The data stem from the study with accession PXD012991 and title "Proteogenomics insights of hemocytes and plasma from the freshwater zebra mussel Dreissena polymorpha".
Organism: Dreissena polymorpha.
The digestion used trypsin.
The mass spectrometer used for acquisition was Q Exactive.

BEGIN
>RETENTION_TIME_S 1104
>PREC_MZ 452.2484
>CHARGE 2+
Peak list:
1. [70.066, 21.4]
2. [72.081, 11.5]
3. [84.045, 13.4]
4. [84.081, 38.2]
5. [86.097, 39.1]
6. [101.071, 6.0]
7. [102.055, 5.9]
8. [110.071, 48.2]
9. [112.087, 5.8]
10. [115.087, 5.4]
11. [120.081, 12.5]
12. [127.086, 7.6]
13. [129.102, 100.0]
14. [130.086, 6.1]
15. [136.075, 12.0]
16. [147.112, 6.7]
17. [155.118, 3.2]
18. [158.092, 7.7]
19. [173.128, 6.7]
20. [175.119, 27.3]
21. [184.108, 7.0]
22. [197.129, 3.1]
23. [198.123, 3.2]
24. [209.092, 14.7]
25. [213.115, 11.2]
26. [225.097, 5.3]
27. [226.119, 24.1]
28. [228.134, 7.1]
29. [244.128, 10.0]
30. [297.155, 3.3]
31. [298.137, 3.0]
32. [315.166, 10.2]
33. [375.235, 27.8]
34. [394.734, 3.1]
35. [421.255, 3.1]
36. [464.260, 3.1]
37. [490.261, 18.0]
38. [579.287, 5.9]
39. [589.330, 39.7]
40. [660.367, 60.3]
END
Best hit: DKAVDSLR (prob. 99%)
PTMs: none
Monoisotopic mass: 902.4821 Da
Precursor error: +0.1 ppm
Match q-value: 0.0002
Observed mass: 902.482 Da
Peak labels: 175.119 -> y1 | 375.235 -> y3 | 490.261 -> y4 | 589.330 -> y5 | 660.367 -> y6 | 394.734 -> y7^2 | 244.128 -> b2 | 315.166 -> b3 | 158.092 -> y1-NH3 | 226.119 -> b2-H2O | 297.155 -> b3-H2O | 298.137 -> b3-NH3 | 72.081 -> immonium V | 84.081 -> immonium K-NH3 | 86.097 -> immonium L/I | 112.087 -> immonium R-NH3